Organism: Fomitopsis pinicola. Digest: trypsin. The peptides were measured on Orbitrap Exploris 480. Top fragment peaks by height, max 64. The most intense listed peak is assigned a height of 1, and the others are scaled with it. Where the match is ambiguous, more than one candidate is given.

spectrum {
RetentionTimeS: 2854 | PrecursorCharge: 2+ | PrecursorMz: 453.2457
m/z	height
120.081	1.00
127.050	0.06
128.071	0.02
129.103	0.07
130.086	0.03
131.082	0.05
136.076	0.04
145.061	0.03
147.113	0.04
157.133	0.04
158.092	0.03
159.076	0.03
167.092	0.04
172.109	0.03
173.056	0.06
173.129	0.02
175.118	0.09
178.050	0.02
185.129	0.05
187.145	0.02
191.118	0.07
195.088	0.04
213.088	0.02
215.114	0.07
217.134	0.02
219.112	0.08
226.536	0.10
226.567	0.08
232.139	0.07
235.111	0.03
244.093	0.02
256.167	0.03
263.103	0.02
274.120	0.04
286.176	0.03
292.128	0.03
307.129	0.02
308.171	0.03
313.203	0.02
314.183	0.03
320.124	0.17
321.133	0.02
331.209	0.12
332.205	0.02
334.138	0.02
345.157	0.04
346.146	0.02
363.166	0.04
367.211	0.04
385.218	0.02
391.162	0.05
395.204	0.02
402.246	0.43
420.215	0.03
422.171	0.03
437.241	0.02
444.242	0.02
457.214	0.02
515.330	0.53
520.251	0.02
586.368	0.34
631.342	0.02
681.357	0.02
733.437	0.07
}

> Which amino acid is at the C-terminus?
Arginine, written R.

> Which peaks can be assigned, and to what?
immonium F (120.081); a2 (145.061); internal AL-CO (157.133); y1-NH3 (158.092); b2 (173.056); y1 (175.118); internal AL (185.129); internal FA-CO (191.118); y2-NH3 (215.114); internal FA (219.112); y2 (232.139); internal ALA (256.167); internal DF (263.103); a3 (292.128); y3-NH3 (314.183); b3 (320.124); y3 (331.209); internal DFA (334.138); a4 (363.166); y4-NH3 (385.218); b4 (391.162); y4 (402.246); parent-H2O^2 (444.242); y5 (515.330); y6 (586.368); y7 (733.437)

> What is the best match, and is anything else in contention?
- GDFALAVGR: 99%

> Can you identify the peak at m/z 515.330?
m/z: 515.330 | Ion: y5 | Description: the last 5 residues (LAVGR), charge 1+

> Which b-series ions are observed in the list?
b2, b3 and b4.